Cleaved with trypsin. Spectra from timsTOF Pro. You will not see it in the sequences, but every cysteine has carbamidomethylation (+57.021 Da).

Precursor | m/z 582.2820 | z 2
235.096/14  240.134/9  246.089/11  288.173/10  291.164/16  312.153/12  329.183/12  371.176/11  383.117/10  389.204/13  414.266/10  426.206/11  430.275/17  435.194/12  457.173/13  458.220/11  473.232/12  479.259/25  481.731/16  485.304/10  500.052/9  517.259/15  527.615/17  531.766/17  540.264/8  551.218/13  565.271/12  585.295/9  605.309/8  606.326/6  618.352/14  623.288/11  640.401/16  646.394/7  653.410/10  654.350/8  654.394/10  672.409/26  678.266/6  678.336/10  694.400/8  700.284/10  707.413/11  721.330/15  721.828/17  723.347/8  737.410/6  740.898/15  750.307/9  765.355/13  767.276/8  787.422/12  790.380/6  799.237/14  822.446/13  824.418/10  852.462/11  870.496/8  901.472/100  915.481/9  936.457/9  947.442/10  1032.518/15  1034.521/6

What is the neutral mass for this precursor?
The calculation (m/z − 1.00728) × 2 returns 1162.549 Da.

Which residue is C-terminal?
R, that is, arginine.

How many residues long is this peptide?
It has 11 residues.

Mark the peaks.
a2+ at 235.096 | internal-MGG at 246.089 | y4+ at 430.275 | y6-H2O+ at 654.394 | y6+ at 672.409 | y7+ at 787.422 | y9+ at 901.472 | y10+ at 1032.518

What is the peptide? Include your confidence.
MMGGDIEALAR
Estimated probability: 0.99

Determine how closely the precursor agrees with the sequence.
The calculated value is m/z 582.2810, and the resulting error is +1.7 ppm.

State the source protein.
histidine kinase (CCNA_03066, A0A0H3CC97), residues 526 to 536.